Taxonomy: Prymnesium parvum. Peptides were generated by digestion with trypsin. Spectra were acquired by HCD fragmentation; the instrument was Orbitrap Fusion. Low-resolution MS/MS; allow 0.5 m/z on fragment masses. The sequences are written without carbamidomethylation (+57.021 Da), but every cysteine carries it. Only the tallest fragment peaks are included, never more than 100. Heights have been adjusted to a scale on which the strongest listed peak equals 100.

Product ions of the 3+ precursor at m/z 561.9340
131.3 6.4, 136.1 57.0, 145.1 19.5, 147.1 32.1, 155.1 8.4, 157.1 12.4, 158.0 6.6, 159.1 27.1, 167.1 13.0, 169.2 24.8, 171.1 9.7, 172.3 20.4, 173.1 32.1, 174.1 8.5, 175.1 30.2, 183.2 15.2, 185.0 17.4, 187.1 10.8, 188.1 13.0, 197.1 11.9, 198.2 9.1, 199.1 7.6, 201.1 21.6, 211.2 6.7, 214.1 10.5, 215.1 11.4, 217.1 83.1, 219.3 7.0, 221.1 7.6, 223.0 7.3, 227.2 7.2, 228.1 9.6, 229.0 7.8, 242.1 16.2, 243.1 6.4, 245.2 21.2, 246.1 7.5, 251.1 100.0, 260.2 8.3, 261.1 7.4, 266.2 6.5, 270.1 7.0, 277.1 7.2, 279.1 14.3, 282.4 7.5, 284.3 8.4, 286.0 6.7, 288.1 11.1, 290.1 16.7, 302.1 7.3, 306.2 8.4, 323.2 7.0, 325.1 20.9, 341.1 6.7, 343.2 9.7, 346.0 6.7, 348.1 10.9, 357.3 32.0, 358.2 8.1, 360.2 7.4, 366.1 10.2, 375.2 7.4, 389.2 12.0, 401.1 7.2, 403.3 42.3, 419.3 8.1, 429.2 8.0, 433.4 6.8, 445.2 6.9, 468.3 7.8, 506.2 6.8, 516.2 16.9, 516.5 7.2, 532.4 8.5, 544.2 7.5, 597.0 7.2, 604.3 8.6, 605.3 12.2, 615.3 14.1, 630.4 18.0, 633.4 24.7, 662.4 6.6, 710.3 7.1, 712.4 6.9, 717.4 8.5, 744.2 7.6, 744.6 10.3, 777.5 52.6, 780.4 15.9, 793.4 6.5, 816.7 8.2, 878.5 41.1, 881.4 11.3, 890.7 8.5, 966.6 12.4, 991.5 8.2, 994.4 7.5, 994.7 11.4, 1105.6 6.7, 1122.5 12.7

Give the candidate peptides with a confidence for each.
DYSPVQSYNNLLDR
Posterior probability: 99%

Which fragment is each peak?
imm(Y): 136.1
y1-H2O: 157.1
y1: 175.1
a2: 251.1
b2: 279.1
y2: 290.1
b3-H2O: 348.1
b3: 366.1
b7 2+: 389.2
y3: 403.3
y4: 516.2
b5-H2O: 544.2
y5: 630.4
y6: 744.6
b7: 777.5
y8: 994.7
y9: 1122.5

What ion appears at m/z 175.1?
m/z 175.1 is due to y1, that is, the last residue (R), charge 1+.

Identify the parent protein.
Photosystem I P700 chlorophyll A apoprotein A1 (psaA, Q8MAF8), residues 352 to 365.